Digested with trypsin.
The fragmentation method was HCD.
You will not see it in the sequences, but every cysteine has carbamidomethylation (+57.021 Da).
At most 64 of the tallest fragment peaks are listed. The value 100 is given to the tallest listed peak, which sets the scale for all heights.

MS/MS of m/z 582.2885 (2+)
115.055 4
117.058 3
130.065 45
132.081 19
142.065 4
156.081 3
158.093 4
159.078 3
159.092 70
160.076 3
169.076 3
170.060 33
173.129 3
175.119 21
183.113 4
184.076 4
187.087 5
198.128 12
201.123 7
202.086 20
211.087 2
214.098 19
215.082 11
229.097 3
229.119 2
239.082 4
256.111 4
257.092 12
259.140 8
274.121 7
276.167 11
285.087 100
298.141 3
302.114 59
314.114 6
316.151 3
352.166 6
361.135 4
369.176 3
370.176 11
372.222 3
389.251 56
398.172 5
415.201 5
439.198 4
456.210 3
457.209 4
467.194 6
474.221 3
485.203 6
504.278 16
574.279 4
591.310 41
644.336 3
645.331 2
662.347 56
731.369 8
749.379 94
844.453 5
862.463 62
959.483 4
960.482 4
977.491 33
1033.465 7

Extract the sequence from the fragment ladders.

Precursor: m/z 582.2885; charge: 2+; neutral mass: 1162.562 Da.

The y series is read from the C-terminus and starts from water plus a proton (19.018):
y1 175.119: +156.101 = R
y2 276.167: +101.048 = T
y3 389.251: +113.084 = L/I
y4 504.278: +115.027 = D
y5 591.310: +87.032 = S
y6 662.347: +71.037 = A
y7 749.379: +87.032 = S
y8 862.463: +113.084 = L/I
y9 977.491: +115.028 = a mass that would fit D
MH+ minus the last y ion: 186.08 = W

b series, N-terminal residue first, counted from a proton (1.007):
b2 302.114: +301.107 = a gap, perhaps D + W
b3 415.201: +113.087 = L/I

Putting the steps together: W<115.028>LSASDLTR. This is not a full sequence. Read L as L or I.

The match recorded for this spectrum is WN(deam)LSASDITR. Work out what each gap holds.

The gap of 115.028 is N(deam), calculated 115.027.
Total: 1162.562 Da calculated, 1162.562 Da from the precursor.

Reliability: 0.99
Fragment ions: 175.119 (y1) | 276.167 (y2) | 389.251 (y3) | 504.278 (y4) | 591.310 (y5) | 662.347 (y6) | 749.379 (y7) | 862.463 (y8) | 977.491 (y9) | 302.114 (b2) | 415.201 (b3) | 158.093 (y1-NH3) | 259.140 (y2-NH3) | 372.222 (y3-NH3) | 574.279 (y5-NH3) | 644.336 (y6-H2O) | 731.369 (y7-H2O) | 844.453 (y8-H2O) | 959.483 (y9-H2O) | 285.087 (b2-NH3) | 398.172 (b3-NH3) | 485.203 (b4-NH3) | 274.121 (a2) | 159.078 (int SA) | 173.129 (int LS-CO) | 183.113 (int LS-H2O) | 201.123 (int LS) | 229.119 (int N(deam)L) | 298.141 (int N(deam)LS-H2O) | 316.151 (int N(deam)LS) | 361.135 (int SASD) | 159.092 (W immonium) | 960.482 (y9-H2O M+1)